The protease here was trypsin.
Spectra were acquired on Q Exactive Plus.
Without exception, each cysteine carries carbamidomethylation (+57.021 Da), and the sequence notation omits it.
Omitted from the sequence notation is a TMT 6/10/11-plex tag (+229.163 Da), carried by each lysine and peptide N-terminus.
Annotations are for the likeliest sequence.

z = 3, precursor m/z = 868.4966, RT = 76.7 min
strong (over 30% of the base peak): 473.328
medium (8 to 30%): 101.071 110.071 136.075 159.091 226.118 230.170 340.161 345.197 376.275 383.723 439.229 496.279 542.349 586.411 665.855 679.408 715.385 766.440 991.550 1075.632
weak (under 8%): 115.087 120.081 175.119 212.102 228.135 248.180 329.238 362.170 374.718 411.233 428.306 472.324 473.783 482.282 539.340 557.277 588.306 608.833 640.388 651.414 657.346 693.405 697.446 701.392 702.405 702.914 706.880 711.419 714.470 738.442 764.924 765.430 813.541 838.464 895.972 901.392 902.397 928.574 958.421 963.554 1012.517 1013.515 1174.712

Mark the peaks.
376.28 is y1 | 473.33 is y2 | 586.41 is y3 | 714.47 is y4 | 813.54 is y5 | 1075.63 is y7 | 1174.71 is y8 | 329.24 is b1 | 428.31 is b2 | 542.35 is b3 | 679.41 is b4 | 766.44 is b5 | 383.72 is b5^2+ | 991.55 is b7 | 496.28 is b7^2+ | 608.83 is b9^2+ | 665.86 is b10^2+ | 715.39 is b11^2+ | 764.92 is b12^2+ | 838.46 is b13^2+ | 895.97 is b14^2+ | 697.45 is y4-17 | 374.72 is b5-18^2+ | 657.35 is b10-17^2+ | 706.88 is b11-17^2+ | 651.41 is a4 | 738.44 is a5 | 963.55 is a7 | 226.12 is int(PQ) | 228.14 is int(VQ) | 340.16 is int(PQN) | 362.17 is int(VFD) | 439.23 is int(PQNV) | 101.07 is Q immonium | 110.07 is H immonium | 120.08 is F immonium | 230.17 is whole tag | 765.43 is b12^2+ 13C

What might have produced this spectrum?
VVNHSPQPQNVVFDVQIPK (99%)